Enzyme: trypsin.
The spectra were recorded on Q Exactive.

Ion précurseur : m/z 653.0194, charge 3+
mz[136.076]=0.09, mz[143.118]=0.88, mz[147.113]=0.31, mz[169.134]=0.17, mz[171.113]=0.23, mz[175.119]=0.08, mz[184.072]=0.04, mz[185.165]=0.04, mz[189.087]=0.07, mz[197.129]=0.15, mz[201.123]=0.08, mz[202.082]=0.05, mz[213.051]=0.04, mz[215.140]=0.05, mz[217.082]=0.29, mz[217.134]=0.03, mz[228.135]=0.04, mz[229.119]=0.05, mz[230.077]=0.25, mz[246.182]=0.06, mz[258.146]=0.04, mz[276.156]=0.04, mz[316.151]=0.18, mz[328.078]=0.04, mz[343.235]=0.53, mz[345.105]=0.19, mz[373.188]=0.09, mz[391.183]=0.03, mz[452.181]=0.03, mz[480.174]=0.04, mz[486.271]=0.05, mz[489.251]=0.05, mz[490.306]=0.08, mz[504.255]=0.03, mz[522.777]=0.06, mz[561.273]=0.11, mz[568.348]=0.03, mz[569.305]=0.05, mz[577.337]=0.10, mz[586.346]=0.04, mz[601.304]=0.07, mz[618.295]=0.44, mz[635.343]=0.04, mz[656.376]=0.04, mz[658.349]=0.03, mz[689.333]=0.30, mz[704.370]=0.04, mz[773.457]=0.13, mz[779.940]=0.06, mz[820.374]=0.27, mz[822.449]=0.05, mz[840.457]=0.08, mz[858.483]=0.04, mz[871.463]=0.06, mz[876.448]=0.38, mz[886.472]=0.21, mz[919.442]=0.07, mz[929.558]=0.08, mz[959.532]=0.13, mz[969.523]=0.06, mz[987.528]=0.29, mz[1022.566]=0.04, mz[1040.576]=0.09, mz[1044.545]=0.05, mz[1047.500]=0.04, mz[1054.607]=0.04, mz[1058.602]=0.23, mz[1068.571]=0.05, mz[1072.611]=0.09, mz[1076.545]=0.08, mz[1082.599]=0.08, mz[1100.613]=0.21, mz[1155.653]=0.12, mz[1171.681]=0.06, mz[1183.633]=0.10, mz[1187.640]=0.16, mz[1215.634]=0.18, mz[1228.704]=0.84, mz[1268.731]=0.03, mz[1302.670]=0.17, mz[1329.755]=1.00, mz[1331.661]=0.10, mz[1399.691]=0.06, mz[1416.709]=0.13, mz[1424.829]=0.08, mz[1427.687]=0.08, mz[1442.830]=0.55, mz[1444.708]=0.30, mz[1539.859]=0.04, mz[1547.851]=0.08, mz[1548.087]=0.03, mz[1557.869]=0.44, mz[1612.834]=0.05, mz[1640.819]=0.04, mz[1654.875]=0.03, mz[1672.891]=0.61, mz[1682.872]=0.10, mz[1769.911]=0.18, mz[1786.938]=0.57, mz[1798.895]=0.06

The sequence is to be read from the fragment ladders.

Precursor record: m/z 653.0194 | charge 3+ | neutral mass 1956.036 Da.

y series, C-terminal residue first, counted from water plus a proton (19.018):
y1 147.113: +128.095 = K
y2 246.182: +99.069 = V
y3 343.235: +97.053 = P
y4 490.306: +147.071 = F
y5 577.337: +87.031 = S
y7 773.457: +196.120 = a gap, perhaps P + V
y8 929.558: +156.101 = R
y9 1058.602: +129.044 = E
y10 1171.681: +113.079 = L/I
y11 1228.704: +57.023 = G
y12 1329.755: +101.051 = T
y13 1442.830: +113.075 = L/I
y14 1557.869: +115.039 = D
y15 1672.891: +115.022 = D
y16 1786.938: +114.047 = N
Remainder from the last y ion to MH+: 170.11 = a gap, perhaps A + V, or G + L/I

Putting the steps together: <gap 170.11>NDDLTGLER<gap 196.120>SFPVK. This is not a full sequence. I and L are not distinguished.

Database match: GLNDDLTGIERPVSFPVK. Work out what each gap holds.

The gap of 170.11 is GL, calculated 170.106.
The gap of 196.120 is PV, calculated 196.121.
Calculated mass 1956.032 Da; observed 1956.036 Da.

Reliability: near certain
Peak annotations: a2 143.118, y1 147.113, PV-CO internal 169.134, b2 171.113, PV internal 197.129, DL-CO internal 201.123, ND-CO internal 202.082, LT internal 215.140, DL internal 229.119, ND internal 230.077, y2 246.182, y3 343.235, NDD internal 345.105, y4 490.306, y5 577.337, y10²⁺ 586.346, y12-H2O²⁺ 656.376, y7 773.457, y8 929.558, y9 1058.602, y10 1171.681, y11 1228.704, y12 1329.755, y13-H2O 1424.829, y13 1442.830, y14-H2O 1539.859, y14 1557.869, y15-H2O 1654.875, y15 1672.891, y16-NH3 1769.911, y16 1786.938
Looks chimeric with: LGGQIVGSISGAVMAGGSQNR/3 at m/z 653.68, with y1 175.119, b3 228.135, y4 504.255, y5 561.273, b6 568.348, y6 618.295, y7 689.333, y8 820.374, y9 919.442, b12 1040.576, y11 1047.500